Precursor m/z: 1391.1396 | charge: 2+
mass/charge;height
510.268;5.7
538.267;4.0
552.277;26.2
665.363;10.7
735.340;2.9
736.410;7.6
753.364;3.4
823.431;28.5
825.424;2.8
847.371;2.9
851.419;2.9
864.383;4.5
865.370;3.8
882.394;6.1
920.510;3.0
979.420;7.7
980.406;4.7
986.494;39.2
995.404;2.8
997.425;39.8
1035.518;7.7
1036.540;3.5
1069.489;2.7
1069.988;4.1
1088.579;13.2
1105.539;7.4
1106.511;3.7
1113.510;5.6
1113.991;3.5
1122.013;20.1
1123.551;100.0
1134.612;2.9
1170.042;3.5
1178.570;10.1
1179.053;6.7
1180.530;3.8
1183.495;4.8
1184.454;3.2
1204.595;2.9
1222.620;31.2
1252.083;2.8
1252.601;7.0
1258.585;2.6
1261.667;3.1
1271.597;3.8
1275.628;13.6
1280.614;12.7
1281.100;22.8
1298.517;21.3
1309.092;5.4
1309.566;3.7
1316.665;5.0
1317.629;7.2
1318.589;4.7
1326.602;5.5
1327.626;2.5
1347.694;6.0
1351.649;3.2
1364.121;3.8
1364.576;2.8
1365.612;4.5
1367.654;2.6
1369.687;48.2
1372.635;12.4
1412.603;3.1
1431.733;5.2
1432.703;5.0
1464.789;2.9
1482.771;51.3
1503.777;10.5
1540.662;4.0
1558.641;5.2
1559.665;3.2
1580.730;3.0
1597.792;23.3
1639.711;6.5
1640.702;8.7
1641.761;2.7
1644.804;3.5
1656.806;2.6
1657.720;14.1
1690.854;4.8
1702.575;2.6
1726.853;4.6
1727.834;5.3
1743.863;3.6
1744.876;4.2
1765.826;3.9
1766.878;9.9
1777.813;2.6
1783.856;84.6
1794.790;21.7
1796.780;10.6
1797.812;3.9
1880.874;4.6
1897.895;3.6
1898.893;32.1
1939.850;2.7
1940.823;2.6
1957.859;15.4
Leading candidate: GYGFISQEN(deam)GEDIFVHYSAIGGSGFK at M+1, probability 0.90
Modified residues: deamidation on N9
Formula: C127H178N30O41
Monoisotopic mass: 2779.2766 Da
Matched intensity: 75%
Residues whose order the peaks leave open: G1-Y2, S6-Q7, G21-K26
Interpreted peaks:
510.268 a5
538.267 b5
552.277 y6
665.363 y7
735.340 b7-H2O
736.410 y8
753.364 b7
823.431 y9
864.383 b8-H2O
865.370 b8-NH3
882.394 b8
979.420 b17 2+
980.406 b9-NH3
986.494 y10
997.425 b9
1069.489 y20-H2O 2+
1069.988 y20-NH3 2+
1105.539 y11-H2O
1106.511 y11-NH3
1113.510 y21-NH3 2+
1122.013 y21 2+
1123.551 y11
1170.042 y22-NH3 2+
1178.570 y22 2+
1183.495 b11
1204.595 y12-H2O
1222.620 y12
1252.083 y23 2+
1271.597 y24-H2O 2+
1280.614 y24 2+
1298.517 b12
1309.092 b25-NH3 2+
1369.687 y13
1464.789 y14-H2O
1482.771 y14
1540.662 b14-H2O
1558.641 b14
1597.792 y15
1639.711 b15-H2O
1640.702 b15-NH3
1657.720 b15
1726.853 y16
1765.826 y17-H2O
1783.856 y17
1794.790 b16
1880.874 y18-H2O
1898.893 y18
1939.850 b17-H2O
1940.823 b17-NH3
1957.859 b17

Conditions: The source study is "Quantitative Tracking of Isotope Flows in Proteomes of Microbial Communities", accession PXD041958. Sample conditions: organism: acid mine drainage microbial community; material: biofilm; time: time point 0; setting: laboratory bioreactor, 40 °C, aerobic. Digested with trypsin. Recorded with CID fragmentation (instrument: LTQ Orbitrap Velos).